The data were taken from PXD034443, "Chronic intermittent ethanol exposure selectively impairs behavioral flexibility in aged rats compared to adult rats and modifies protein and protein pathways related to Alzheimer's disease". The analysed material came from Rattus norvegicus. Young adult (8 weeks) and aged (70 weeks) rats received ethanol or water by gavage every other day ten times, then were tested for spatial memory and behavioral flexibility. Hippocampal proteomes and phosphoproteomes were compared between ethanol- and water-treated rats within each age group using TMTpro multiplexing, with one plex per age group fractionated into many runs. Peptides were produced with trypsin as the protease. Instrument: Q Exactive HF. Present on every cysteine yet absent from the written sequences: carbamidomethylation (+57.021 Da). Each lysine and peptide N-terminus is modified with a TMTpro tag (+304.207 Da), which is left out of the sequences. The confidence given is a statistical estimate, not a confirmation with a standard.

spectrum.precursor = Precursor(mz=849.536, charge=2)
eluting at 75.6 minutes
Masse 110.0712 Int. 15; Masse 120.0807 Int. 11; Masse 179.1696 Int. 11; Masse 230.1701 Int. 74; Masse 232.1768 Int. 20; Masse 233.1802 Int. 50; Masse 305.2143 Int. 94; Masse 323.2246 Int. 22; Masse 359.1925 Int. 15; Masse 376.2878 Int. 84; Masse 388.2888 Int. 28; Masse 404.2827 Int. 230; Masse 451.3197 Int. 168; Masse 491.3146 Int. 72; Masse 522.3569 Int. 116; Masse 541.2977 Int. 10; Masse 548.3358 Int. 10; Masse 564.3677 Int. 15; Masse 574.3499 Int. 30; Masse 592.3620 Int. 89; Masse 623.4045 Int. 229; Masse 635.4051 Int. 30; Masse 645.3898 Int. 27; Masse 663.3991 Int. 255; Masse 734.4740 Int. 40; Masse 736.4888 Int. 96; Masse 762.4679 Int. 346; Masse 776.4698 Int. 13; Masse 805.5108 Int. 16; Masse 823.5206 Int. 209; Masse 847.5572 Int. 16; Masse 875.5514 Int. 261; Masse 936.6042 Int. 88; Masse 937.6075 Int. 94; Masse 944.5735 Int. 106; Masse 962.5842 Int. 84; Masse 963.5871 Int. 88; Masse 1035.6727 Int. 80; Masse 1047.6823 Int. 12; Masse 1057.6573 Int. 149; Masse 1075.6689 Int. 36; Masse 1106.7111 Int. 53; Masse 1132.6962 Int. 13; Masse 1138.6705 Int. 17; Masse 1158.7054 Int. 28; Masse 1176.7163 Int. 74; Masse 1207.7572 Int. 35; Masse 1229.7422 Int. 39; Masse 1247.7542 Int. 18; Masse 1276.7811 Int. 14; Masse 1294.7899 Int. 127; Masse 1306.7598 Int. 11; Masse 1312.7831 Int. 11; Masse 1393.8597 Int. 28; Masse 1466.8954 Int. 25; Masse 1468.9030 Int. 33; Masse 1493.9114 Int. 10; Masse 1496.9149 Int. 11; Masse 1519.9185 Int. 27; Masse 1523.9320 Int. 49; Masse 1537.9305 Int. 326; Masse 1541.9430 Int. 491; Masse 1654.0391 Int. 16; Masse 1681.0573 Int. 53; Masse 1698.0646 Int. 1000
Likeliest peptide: VSTAVLSITAK (confident, 99%)
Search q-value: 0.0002 | Observed mass: 1697.057 Da
Peak assignments: 451.3197 -> y1 | 522.3569 -> y2 | 623.4045 -> y3 | 736.4888 -> y4 | 823.5206 -> y5 | 936.6042 -> y6 | 1035.6727 -> y7 | 1106.7111 -> y8 | 1207.7572 -> y9 | 1294.7899 -> y10 | 404.2827 -> b1 | 491.3146 -> b2 | 592.3620 -> b3 | 663.3991 -> b4 | 762.4679 -> b5 | 875.5514 -> b6 | 962.5842 -> b7 | 1075.6689 -> b8 | 1176.7163 -> b9 | 1247.7542 -> b10 | 805.5108 -> y5-H2O | 1276.7811 -> y10-H2O | 574.3499 -> b3-H2O | 645.3898 -> b4-H2O | 944.5735 -> b7-H2O | 1057.6573 -> b8-H2O | 1158.7054 -> b9-H2O | 1229.7422 -> b10-H2O | 376.2878 -> a1 | 564.3677 -> a3 | 635.4051 -> a4 | 734.4740 -> a5 | 847.5572 -> a6 | 1698.0646 -> precursor | 359.1925 -> int. STAV | 305.2143 -> tag ion | 937.6075 -> y6 isotope | 963.5871 -> b7 isotope